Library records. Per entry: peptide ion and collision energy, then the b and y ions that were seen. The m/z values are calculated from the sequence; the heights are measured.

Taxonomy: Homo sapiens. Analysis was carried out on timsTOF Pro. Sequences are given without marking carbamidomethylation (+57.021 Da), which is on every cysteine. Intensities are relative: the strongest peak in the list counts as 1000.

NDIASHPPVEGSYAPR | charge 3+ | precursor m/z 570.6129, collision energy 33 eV
<peaks>
253.640		1000 (y4(2+))
536.775		638 (y10(2+))
605.304		426 (y11(2+))
650.326		369 (y6)
684.339		809 (y13(2+))
740.881		624 (y14(2+))
779.368		255 (y7)
798.394		575 (y15(2+))
878.437		213 (y8)
1072.542		461 (y10)
1367.670		64 (y13)
</peaks>

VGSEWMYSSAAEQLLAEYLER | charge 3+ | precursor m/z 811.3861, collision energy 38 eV
<peaks>
373.172		227 (b4)
417.246		378 (y3)
559.251		137 (b5)
580.309		237 (y4)
690.292		186 (b6)
703.370		502 (y12(2+))
709.352		625 (y5)
780.389		1000 (y6)
853.355		247 (b7)
893.473		478 (y7)
940.387		155 (b8)
1006.557		192 (y8)
1030.493		292 (y17(2+))
1098.456		296 (b10)
1134.615		79 (y9)
1169.493		76 (b11)
1426.594		271 (b13)
</peaks>

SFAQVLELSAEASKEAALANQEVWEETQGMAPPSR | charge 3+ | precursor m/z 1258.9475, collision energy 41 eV
<peaks>
456.257		1000 (y4)
527.294		753 (y5)
715.356		188 (y7)
843.414		312 (y8)
866.941		577 (b17(2+))
929.923		447 (y16(2+))
944.462		424 (y9)
1021.984		606 (y18(2+))
1073.504		394 (y10)
1202.547		59 (y11)
1590.801		335 (b15)
1624.774		318 (b30(2+))
1660.293		147 (b31(2+))
</peaks>

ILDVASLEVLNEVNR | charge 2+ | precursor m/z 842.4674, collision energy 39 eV
<peaks>
289.162		731 (y2)
342.202		1000 (b3)
388.230		530 (y3)
441.271		933 (b4)
512.308		589 (b5)
517.273		440 (y4)
599.340		403 (b6)
631.316		589 (y5)
712.424		657 (b7)
744.400		649 (y6)
841.467		604 (b8)
843.468		306 (y7)
940.535		313 (b9)
972.511		1000 (y8)
1085.595		328 (y9)
1172.627		776 (y10)
1243.664		448 (y11)
1342.733		373 (y12)
1457.759		366 (y13)
1570.844		67 (y14)
</peaks>

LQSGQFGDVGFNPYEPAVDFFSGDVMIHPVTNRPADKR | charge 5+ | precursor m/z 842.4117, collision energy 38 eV
<peaks>
303.214		1000 (y2)
329.182		733 (b3)
661.330		630 (b6)
767.917		534 (y13(2+))
833.379		425 (b8)
903.476		568 (y16(2+))
946.992		390 (y17(2+))
989.469		384 (b10)
1020.526		521 (y18(2+))
1056.591		62 (y9)
1094.060		192 (y19(2+))
1151.573		62 (y20(2+))
1201.108		390 (y21(2+))
1250.580		500 (b12)
</peaks>

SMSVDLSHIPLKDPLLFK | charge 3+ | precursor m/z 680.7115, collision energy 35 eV
<peaks>
294.181		754 (y2)
534.263		444 (b10(2+))
617.402		659 (y5)
818.477		1000 (y14(2+))
868.011		516 (y15(2+))
911.527		365 (y16(2+))
1070.661		262 (y9)
</peaks>

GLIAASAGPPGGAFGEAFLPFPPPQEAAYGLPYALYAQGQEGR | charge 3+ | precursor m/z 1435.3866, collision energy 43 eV
<peaks>
513.303		989 (b6)
584.340		469 (b7)
674.322		948 (y6)
676.833		604 (y12(2+))
745.359		94 (y7)
908.422		615 (y8)
1020.547		552 (b13)
1092.543		1000 (y10)
1140.058		625 (y21(2+))
1188.585		656 (y22(2+))
1224.637		719 (b15)
1310.645		531 (y24(2+))
1352.659		709 (y12)
1353.680		365 (b16)
1684.869		958 (b19)
</peaks>

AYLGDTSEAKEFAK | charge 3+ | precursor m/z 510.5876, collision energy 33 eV
<peaks>
494.261		452 (y4)
505.761		1000 (y9(2+))
563.275		732 (y10(2+))
583.272		726 (b11(2+))
591.786		529 (y11(2+))
622.356		408 (y5)
648.328		796 (y12(2+))
693.393		745 (y6)
822.436		490 (y7)
909.468		357 (y8)
1182.564		127 (y11)
</peaks>

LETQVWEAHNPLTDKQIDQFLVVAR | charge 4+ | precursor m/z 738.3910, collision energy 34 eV
<peaks>
444.293		517 (y4)
571.309		538 (b5)
716.401		1000 (y12(2+))
832.504		248 (y7)
929.015		917 (y16(2+))
947.531		531 (y8)
</peaks>

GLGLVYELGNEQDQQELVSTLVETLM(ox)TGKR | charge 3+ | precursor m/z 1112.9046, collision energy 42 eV
<peaks>
341.218		1000 (b4)
440.287		991 (b5)
461.283		595 (y4)
525.784		892 (y9(2+))
582.326		775 (y10(2+))
603.350		549 (b6)
676.366		847 (y12(2+))
721.403		703 (y6)
732.393		631 (b7)
845.477		90 (b8)
902.498		559 (b9)
1016.541		648 (b10)
1096.565		549 (y19(2+))
1145.584		387 (b11)
1246.619		567 (y22(2+))
1303.161		487 (y23(2+))
1498.748		387 (y26(2+))
</peaks>